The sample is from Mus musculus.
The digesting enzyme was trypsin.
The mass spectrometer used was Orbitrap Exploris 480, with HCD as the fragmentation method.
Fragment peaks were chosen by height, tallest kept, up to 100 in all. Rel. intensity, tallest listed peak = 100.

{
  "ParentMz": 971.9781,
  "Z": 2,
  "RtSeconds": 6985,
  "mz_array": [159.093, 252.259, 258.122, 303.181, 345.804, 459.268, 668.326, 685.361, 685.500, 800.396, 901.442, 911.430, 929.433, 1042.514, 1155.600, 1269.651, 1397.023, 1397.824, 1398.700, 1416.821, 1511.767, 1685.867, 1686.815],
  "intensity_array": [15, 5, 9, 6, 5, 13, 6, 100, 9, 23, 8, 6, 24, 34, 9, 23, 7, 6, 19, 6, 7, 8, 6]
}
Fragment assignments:
  303.181 y2 +QR
  459.268 y4 +GV
  685.361 y6 +PE
  800.396 y7 +D
  929.433 y8 +E
  1042.514 y9 +L
  1155.600 y10 +L
  1269.651 y11 +N
  1398.700 y12 +E
  1511.767 y13 +L
  1685.867 y15 +SS
  258.122 b2 +WA
  901.442 b8
  668.326 y6-NH3
  911.430 y8-H2O
  159.093 imm W
Peptide: WASSLENLLEDPEGVQR (0.99)
Mods: none
Theoretical neutral mass: 1941.9432 Da
Precursor error: -0.8 ppm
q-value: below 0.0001
Measured neutral mass: 1941.942 Da
Stretches of unproven order: W1-A2, P12-E13, G14-V15, Q16-R17